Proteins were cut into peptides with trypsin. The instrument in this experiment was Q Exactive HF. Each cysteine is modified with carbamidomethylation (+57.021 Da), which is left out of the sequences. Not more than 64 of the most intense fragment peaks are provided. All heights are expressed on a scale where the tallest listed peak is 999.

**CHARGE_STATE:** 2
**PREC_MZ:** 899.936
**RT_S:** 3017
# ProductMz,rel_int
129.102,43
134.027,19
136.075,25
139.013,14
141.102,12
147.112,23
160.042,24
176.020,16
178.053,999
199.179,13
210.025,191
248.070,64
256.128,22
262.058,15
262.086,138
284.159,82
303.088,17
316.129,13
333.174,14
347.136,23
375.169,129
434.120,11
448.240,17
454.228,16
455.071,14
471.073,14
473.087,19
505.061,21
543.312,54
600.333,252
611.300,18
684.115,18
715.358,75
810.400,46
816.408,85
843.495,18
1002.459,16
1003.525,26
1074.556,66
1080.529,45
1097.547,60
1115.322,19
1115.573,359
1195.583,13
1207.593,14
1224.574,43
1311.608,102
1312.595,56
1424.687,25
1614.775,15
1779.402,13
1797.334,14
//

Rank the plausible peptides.
TCLISGSGNVAQYTAEK
Conf.: firm

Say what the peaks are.
147.112,y(1)
448.240,y(4)
611.300,y(5)
810.400,y(7)
1080.529,y(10)
1224.574,y(12)
1311.608,y(13)
1424.687,y(14)
262.086,b(2)
375.169,b(3)
129.102,y(1)-H2O
136.075,imm. Y

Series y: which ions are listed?
y1, y4, y5, y7, y10, y12, y13 and y14.

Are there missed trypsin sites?
Zero.

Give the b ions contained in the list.
b2 and b3.